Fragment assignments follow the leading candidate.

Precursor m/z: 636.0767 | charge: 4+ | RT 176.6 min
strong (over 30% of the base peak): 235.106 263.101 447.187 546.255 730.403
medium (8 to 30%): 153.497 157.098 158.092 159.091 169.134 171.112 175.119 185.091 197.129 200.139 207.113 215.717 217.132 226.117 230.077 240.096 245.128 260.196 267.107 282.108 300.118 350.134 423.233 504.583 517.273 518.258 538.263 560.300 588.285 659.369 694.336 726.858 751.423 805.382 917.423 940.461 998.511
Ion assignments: b5 = 546.26, y7 = 730.40, b4 = 447.19, internal SFD = 350.13, b2 = 185.09, y6 = 659.37, a5 = 518.26, y5 = 560.30, y18²⁺ = 998.51, y17-NH3²⁺ = 940.46, y2 = 260.20, a2 = 157.10
Hits:
  PSFDVVSELDKHELTNAVDNAIK, probability 90%
Mods: none
Precursor mass error: +0.7 ppm
Matched intensity: 36%
Organism: Pseudomonas aeruginosa
Neutral mass: 2540.278 Da
Order not shown by the fragments: P1-S2, F3-D4, V6-N16, D19-A21, I22-K23

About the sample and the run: The sample derives from Pseudomonas aeruginosa PAO1. Cell pellets lysed in HEPES/SDS, benzonase, DTT/iodoacetamide, magnetic bead (SP3-like) clean-up, trypsin digestion; C18 nanoLC 240-min gradient on Q Exactive, DDA top10 and DIA 24 m/z windows. Digestion: trypsin. Spectra were acquired on Q Exactive.